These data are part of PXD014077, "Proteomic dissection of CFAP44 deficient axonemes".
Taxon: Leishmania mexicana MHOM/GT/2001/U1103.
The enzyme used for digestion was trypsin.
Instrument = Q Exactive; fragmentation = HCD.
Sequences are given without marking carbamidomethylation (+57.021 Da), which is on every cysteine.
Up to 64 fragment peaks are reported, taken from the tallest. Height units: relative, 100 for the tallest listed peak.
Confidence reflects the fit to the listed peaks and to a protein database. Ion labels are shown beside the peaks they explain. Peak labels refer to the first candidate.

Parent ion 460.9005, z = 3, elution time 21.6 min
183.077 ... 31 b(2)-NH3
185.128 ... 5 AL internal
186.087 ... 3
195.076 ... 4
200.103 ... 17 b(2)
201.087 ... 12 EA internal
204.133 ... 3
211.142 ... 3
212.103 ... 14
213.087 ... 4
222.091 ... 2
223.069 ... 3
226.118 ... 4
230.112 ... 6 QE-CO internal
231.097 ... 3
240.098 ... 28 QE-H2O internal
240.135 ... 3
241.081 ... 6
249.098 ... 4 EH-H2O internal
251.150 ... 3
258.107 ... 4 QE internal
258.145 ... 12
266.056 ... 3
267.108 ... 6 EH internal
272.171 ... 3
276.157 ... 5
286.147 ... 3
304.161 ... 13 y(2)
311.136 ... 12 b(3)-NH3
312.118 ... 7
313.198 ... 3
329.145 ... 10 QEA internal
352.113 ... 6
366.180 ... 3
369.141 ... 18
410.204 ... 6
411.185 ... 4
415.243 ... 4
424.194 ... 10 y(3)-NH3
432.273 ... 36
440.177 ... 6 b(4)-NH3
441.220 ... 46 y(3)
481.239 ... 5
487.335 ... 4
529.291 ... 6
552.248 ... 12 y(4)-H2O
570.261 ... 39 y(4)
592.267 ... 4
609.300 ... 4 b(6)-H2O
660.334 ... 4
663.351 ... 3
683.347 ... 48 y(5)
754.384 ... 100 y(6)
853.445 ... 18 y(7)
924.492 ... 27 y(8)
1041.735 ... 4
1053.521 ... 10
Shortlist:
#1 AQQEAVALEHER (prob. 0.99)
Mods: none; Formula: C57H93N19O21; Calculated monoisotopic mass: 1379.6793 Da; Mass error: +0.2 ppm; Intensity explained: 69%; Cleavages seen: 8 of 11